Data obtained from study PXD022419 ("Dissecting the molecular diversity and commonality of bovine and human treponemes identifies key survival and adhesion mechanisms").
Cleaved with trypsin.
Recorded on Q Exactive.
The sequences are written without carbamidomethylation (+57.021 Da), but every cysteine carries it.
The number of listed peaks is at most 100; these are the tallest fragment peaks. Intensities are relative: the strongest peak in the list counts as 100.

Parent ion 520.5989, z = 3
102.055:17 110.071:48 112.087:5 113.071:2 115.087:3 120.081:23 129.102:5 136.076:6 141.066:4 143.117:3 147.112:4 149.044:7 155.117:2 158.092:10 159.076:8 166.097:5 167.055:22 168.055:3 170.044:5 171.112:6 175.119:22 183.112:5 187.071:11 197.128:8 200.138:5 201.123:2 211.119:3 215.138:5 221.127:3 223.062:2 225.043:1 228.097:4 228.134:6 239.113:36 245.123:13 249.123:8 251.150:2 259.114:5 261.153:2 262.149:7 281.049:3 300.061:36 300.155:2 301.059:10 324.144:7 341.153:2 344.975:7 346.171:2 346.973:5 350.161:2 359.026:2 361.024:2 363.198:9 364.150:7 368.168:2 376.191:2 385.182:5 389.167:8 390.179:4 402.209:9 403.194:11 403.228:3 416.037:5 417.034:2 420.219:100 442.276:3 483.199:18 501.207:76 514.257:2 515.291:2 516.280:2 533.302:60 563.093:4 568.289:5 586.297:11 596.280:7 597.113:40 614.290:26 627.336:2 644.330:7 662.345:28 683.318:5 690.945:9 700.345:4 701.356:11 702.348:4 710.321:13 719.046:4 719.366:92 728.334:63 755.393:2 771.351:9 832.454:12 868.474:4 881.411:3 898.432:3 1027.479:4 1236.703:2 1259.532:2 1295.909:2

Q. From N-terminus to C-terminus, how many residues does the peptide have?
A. 14 residues long.

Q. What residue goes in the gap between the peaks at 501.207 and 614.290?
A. Gap of 113.083 observed, consistent with residue mass 113.084 for leucine or isoleucine (L/I).

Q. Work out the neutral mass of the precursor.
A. The calculation (m/z − 1.00728) × 3 returns 1558.775 Da.

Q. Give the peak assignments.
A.
| m/z | ion |
|---|---|
| 420.219 | y4 |
| 719.366 | y7 |
| 501.207 | b4 |
| 728.334 | b6 |
| 533.302 | y5 |
| 110.071 | imm. H |
| 239.113 | b2 |
| 662.345 | y6 |
| 614.290 | b5 |
| 120.081 | imm. F |
| 175.119 | y1 |
| 483.199 | b4-H2O |
| 102.055 | imm. E |
| 710.321 | b6-H2O |
| 245.123 | y2-NH3 |
| 832.454 | y8 |
| 403.194 | y4-NH3 |
| 187.071 | int. GE |
| 586.297 | a5 |
| 701.356 | y7-H2O |
| 158.092 | y1-NH3 |
| 363.198 | y3 |
| 402.209 | y4-H2O |
| 249.123 | int. TF |
| 159.076 | int. GT |
| 596.280 | b5-H2O |
| 644.330 | y6-H2O |
| 364.150 | int. TFD |
| 262.149 | y2 |
| 171.112 | int. LG |
| 228.134 | int. IN |
| 200.138 | int. IN-CO |
| 112.087 | imm. R-NH3 |
| 141.066 | int. GT-H2O |
| 1027.479 | b9 |
| 143.117 | int. LG-CO |
| 881.411 | b8-NH3 |
| 221.127 | int. TF-CO |
| 898.432 | b8 |
| 211.119 | a2 |
| 516.280 | y5-NH3 |
| 300.155 | int. LGE |
| 346.171 | y3-NH3 |
| 368.168 | b3-H2O |
| 515.291 | y5-H2O |

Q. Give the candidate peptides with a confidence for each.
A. HTFDINLGEIGTSR (0.99)

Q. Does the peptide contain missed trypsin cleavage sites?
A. It has none.

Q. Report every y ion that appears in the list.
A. y1, y2, y3, y4, y5, y6, y7 and y8.

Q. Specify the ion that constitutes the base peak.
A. The ion y4 gives the peak at m/z 420.219; it corresponds to the last 4 residues (GTSR), charge 1+.